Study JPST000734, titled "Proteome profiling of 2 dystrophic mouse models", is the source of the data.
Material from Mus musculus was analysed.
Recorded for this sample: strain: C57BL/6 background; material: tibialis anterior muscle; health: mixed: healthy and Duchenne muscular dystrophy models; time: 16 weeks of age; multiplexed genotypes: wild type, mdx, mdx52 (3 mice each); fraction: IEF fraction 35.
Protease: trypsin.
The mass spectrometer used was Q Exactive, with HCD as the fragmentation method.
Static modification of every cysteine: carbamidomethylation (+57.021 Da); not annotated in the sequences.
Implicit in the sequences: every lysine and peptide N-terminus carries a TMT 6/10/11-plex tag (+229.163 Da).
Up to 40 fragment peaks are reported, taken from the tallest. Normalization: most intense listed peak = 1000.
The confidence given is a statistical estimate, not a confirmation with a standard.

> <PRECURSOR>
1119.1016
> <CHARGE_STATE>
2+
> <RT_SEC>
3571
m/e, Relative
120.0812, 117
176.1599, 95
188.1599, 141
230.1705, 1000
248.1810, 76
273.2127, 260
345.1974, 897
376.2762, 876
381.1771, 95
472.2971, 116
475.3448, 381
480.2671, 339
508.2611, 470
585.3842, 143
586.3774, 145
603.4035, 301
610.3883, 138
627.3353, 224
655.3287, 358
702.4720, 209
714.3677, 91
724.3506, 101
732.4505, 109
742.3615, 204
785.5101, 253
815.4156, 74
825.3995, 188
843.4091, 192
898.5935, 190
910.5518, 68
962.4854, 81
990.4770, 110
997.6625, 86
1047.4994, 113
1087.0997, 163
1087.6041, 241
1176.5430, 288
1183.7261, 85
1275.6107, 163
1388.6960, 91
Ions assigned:
imm(F): 120.0812
tag ion: 230.1705
b1: 345.1974
y1: 376.2762
y2: 475.3448
a2: 480.2671
b2: 508.2611
y3-NH3: 586.3774
y3: 603.4035
a3: 627.3353
b3: 655.3287
y4: 702.4720
a4: 714.3677
b4-H2O: 724.3506
b4: 742.3615
y5-CH4SO: 785.5101
a5: 815.4156
b5-H2O: 825.3995
b5: 843.4091
y6-CH4SO: 898.5935
a6: 962.4854
b6: 990.4770
y7-CH4SO: 997.6625
b7: 1047.4994
prec-CH4SO^2: 1087.0997
prec-CH4SO^2 13C: 1087.6041
b8: 1176.5430
y9-CH4SO: 1183.7261
b9: 1275.6107
b10: 1388.6960
Best candidate: DYFSTFGEVLM(+15.99)VQVK 99%
Calculated mass: 2236.1855 Da; Share of listed intensity explained: 87%; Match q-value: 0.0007; Source protein: TAR DNA-binding protein 43 (Tardbp, Q921F2); Species: Mus musculus; Neutral mass: 2236.189 Da; Residues whose order the peaks leave open: none